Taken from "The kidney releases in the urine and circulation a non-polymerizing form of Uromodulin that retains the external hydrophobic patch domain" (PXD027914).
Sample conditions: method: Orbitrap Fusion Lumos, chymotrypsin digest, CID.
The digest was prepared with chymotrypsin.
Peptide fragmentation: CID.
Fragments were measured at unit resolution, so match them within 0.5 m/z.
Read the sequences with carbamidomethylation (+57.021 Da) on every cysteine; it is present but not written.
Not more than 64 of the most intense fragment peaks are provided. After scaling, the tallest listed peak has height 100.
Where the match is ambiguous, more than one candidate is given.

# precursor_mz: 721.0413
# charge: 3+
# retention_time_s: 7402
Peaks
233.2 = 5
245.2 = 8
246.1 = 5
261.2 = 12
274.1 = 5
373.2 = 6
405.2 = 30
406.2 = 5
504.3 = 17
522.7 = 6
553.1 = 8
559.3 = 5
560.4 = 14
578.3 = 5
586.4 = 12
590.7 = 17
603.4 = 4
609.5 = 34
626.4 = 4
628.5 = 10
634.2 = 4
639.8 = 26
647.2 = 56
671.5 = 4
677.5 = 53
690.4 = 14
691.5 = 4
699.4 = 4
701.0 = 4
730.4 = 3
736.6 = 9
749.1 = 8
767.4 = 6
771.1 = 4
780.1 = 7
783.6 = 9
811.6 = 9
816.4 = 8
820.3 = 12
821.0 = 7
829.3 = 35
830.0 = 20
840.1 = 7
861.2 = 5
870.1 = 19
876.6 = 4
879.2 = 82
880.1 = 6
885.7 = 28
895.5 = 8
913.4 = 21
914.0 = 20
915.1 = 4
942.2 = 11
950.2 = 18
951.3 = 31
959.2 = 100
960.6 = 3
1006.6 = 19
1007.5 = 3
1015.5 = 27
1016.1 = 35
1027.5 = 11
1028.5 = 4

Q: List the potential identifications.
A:
- IFPPSDEQLKSGTASVVCLL | 0.90

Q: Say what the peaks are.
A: b_18++ 959.2; b_17++ 879.2; b_16++ 829.3; y_18++ 951.3; y_3+ 405.2; b_19++ or y_19-H2O++ 1015.5; b_19-H2O++ or y_10+ 1006.6; b_17-H2O++ 870.1; b_18-H2O++ 950.2; y_4+ 504.3; y_6+ 690.4; b_2+ 261.2; y_18-H2O++ 942.2; b_9+ 1027.5; b_14++ 736.6; y_2+ 245.2; b_15++ 780.1; b_10++ 578.3; a_2+ 233.2; y_3+ isotope 406.2; y_6+ isotope 691.5; b_9+ isotope 1028.5; y_5+ 603.4; b_13++ 701.0

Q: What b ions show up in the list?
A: b2, b9, b10, b13, b14, b15, b16, b17 and b18.

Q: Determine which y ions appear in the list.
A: y2, y3, y4, y5, y6 and y18.

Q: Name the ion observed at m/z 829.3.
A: The peak at m/z 829.3 is the ion b_16++, which here means the first 16 residues (IFPPSDEQLKSGTASV), charge 2+.

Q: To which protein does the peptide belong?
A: Immunoglobulin kappa constant (IGKC, P01834), residues 10 to 29 (shared; other genes: 1).